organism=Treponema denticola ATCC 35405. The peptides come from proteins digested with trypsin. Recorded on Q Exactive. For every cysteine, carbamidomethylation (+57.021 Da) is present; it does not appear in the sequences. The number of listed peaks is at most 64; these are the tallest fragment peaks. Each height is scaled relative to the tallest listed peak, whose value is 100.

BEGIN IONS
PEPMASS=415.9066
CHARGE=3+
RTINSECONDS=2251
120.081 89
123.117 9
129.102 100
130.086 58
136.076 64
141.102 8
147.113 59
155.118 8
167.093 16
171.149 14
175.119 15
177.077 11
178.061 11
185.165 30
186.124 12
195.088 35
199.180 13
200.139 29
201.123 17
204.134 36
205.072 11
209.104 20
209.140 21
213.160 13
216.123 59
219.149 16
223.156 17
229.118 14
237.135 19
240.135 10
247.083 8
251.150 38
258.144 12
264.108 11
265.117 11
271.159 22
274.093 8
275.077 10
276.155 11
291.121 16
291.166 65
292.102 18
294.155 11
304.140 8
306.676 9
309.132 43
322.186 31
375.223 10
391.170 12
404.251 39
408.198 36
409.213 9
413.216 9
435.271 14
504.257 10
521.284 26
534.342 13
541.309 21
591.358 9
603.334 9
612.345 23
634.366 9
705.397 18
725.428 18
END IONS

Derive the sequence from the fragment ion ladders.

For the precursor at m/z 415.9066 in charge state 3+, the neutral mass is 1244.698 Da.

Reading the y ions from the C-terminus, with water plus a proton (19.018) as the start:
y1 147.113: +128.095 = K
y2 204.134: +57.021 = G
y3 291.166: +87.032 = S
y4 404.251: +113.085 = L/I
y5 541.309: +137.058 = H
y6 612.345: +71.036 = A
y7 725.428: +113.083 = L/I
Taking the last y ion from MH+ leaves 520.28 = an unresolved gap

b ladder from the N-terminus, baseline proton = 1.007:
b(n) 309.132: +308.125 = an unresolved gap
b(n) 408.198: +99.066 = V
b(n) 521.284: +113.086 = L/I
b(n) 634.366: +113.082 = L/I
b(n) 705.397: +71.031 = A

Putting the steps together: <308.125>VLLAHLSGK. This is not a full sequence. Any L could be I.

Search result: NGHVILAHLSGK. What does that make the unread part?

Gap 308.125 -> NGH (308.123)
Its calculated mass is 1244.699 Da, and the precursor gives 1244.698.

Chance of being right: 0.99
Labelled peaks:
y1: 147.113
y2: 204.134
y3: 291.166
y4: 404.251
y5: 541.309
y5^2+: 271.159
y6: 612.345
y6^2+: 306.676
y7: 725.428
b3: 309.132
b4: 408.198
b5: 521.284
b6: 634.366
b7: 705.397
y1-H2O: 129.102
y1-NH3: 130.086
y2-H2O: 186.124
b3-H2O: 291.121
b3-NH3: 292.102
b4-NH3: 391.170
b5-NH3: 504.257
LSG-H2O internal: 240.135
LSG internal: 258.144
GHV internal: 294.155
LAH internal: 322.186
ILAH internal: 435.271